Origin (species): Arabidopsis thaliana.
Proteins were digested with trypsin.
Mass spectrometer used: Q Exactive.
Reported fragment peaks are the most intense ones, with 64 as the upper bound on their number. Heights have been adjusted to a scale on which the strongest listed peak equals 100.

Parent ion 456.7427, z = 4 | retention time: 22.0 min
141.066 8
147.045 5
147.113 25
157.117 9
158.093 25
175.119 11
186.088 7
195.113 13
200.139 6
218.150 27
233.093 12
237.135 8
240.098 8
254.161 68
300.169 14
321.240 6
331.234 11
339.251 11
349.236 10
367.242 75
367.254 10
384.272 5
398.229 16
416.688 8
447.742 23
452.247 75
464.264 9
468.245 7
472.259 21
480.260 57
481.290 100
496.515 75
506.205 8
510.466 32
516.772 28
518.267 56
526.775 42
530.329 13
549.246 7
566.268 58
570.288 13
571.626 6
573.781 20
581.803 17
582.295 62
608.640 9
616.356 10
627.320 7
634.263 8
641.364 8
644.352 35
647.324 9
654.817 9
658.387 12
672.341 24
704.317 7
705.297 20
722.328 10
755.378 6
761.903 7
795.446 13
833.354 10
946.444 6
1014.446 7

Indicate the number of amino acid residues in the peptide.
A total of 15 residues.

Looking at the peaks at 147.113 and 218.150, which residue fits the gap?
The gap equals 71.037 and corresponds to alanine (A), which has a residue mass of 71.037.

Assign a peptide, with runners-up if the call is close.
RPLNYQQEHQAQIAK
Chance of being right: 99%

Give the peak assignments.
m/z 147.113: y(1)
m/z 175.119: b(3)-H2O 2+
m/z 200.139: y(2)-H2O
m/z 218.150: y(2)
m/z 237.135: b(2)-NH3
m/z 254.161: b(2)
m/z 331.234: y(3)
m/z 339.251: a(3)
m/z 349.236: b(3)-H2O
m/z 367.242: b(3)
m/z 398.229: y(7) 2+
m/z 452.247: precursor-H2O 4+
m/z 464.264: b(4)-NH3
m/z 481.290: b(4)
m/z 518.267: y(9)-NH3 2+
m/z 526.775: y(9) 2+
m/z 530.329: y(5)
m/z 581.803: y(10)-H2O 2+
m/z 582.295: y(10)-NH3 2+
m/z 616.356: a(5)
m/z 627.320: b(5)-NH3
m/z 641.364: y(6)-NH3
m/z 644.352: b(5)
m/z 658.387: y(6)
m/z 672.341: y(11) 2+
m/z 755.378: b(6)-NH3
m/z 795.446: y(7)

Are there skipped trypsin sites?
No, none.